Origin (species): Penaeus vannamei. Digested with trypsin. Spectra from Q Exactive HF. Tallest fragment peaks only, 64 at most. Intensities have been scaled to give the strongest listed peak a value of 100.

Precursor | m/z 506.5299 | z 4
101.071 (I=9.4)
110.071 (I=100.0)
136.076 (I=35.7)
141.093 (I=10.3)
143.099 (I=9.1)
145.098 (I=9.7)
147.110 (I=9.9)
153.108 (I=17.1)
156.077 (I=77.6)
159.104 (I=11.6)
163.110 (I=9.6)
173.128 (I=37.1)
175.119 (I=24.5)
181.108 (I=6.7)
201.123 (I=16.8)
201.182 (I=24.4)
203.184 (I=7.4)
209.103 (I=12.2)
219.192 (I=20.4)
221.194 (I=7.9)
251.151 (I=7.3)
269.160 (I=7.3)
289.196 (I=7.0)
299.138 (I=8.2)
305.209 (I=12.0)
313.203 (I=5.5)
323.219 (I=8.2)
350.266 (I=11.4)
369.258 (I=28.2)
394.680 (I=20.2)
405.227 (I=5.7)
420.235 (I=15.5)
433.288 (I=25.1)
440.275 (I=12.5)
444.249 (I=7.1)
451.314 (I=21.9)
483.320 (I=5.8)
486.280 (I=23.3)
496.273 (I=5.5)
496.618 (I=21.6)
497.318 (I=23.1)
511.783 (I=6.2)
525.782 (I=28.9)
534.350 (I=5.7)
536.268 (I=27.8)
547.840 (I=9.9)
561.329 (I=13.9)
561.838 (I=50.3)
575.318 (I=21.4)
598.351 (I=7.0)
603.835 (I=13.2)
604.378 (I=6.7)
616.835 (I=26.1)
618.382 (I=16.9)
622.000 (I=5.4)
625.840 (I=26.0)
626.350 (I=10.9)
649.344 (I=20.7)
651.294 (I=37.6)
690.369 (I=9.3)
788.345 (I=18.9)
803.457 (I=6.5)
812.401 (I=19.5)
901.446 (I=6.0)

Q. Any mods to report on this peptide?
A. Yes, it has an iTRAQ 8-plex tag on the N-terminus and an iTRAQ 8-plex tag on K1.

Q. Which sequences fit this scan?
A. [iTRAQ8plex]-K[iTRAQ8plex]QQELHDMMVR - confident

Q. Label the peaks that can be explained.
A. 175.12 -> y1, 405.23 -> y3, 536.27 -> y4, 651.29 -> y5, 788.35 -> y6, 394.68 -> y6^2, 901.45 -> y7, 369.26 -> b1^2, 433.29 -> b2^2, 497.32 -> b3^2, 561.84 -> b4^2, 618.38 -> b5^2, 496.62 -> b7^3, 101.07 -> Q immonium, 110.07 -> H immonium, 305.21 -> intact tag